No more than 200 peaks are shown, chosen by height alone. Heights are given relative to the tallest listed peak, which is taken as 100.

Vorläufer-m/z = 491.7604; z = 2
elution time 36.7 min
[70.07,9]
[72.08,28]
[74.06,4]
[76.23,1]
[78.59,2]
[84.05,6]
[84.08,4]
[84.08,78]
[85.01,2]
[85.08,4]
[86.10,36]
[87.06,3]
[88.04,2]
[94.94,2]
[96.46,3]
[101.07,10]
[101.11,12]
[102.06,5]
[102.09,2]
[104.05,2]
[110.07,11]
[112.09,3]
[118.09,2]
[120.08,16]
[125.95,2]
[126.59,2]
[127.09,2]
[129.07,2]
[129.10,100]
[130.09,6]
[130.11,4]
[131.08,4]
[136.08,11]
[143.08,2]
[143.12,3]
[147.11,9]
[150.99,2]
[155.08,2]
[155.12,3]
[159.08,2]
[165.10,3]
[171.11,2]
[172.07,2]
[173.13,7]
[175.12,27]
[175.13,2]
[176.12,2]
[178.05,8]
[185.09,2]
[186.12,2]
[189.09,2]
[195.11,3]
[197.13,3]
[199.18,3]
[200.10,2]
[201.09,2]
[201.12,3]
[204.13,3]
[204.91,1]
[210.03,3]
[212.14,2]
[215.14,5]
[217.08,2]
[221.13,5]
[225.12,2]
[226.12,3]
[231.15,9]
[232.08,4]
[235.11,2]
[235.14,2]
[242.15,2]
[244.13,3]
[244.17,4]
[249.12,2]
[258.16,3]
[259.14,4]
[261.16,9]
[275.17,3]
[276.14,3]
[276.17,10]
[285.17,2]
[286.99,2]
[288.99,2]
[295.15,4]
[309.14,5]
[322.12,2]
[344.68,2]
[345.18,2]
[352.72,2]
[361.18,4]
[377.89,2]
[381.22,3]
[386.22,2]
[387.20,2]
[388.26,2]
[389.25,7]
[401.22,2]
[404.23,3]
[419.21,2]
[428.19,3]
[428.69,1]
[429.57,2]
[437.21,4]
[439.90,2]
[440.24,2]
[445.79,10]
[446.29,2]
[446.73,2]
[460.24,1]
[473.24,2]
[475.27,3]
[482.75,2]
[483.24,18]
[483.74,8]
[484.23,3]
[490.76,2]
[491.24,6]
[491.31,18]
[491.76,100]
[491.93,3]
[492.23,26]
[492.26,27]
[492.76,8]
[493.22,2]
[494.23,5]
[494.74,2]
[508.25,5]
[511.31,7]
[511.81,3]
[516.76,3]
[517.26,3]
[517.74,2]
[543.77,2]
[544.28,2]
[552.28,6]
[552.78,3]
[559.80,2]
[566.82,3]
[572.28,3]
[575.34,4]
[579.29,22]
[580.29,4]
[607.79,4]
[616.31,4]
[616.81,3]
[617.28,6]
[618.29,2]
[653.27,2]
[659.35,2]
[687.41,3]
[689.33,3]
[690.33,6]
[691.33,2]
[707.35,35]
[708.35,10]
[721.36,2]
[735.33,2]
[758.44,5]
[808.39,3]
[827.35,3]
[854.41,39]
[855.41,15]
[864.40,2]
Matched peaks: 175.12 [y1 +R]; 437.21 [y3 +FD]; 508.25 [y4 +A]; 579.29 [y5 +A]; 707.35 [y6 +Q]; 854.41 [y7 +F]; 276.17 [b2 +KF]; 404.23 [b3 +Q]; 475.27 [b4 +A]; 808.39 [b7 +AFD]; 419.21 [y3-18]; 689.33 [y6-18]; 690.33 [y6-17]; 258.16 [b2-18]; 259.14 [b2-17]; 386.22 [b3-18]; 387.20 [b3-17]; 101.11 [a1]; 482.75 [parent-18^2]; 483.24 [parent-17^2]; 491.76 [parent^2]; 84.05 [imm(Q-17)]; 84.08 [imm(K-17)]; 88.04 [imm(D)]; 101.07 [imm(Q)]; 112.09 [imm(R-17)]; 120.08 [imm(F)]; 85.08 [imm(K-17) M+1]; 176.12 [y1 M+1]; 483.74 [parent-17^2 M+1]; 492.26 [parent^2 M+1]; 492.76 [parent^2 M+2]; 580.29 [y5 M+1]; 691.33 [y6-17 M+1]; 708.35 [y6 M+1]; 855.41 [y7 M+1]
Proposed peptides:
1) KFQAAFDR, firm
Elemental formula: C45H67N13O12 | Calculated monoisotopic mass: 981.5032 Da | Mass error: +3.1 ppm | Intensity explained: 45% | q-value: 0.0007 | Source protein: Acetyl-CoA carboxylase (WBGene00095227, A0A2A6CU41) | Taxon: Pristionchus pacificus | Precursor neutral mass: 981.506 Da | Order not fixed by the main ion series: F6-D7

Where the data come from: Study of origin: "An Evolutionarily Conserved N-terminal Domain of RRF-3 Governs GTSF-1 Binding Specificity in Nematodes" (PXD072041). The study covers Caenorhabditis briggsae and Pristionchus pacificus. The sample: material: whole animals (gravid adults); genotype: wild type; treatment: IgG control (rabbit IgG); time: adult; extract: immunoprecipitation. Digestion was done with trypsin. Mass spectrometer Q Exactive Plus, fragmentation HCD.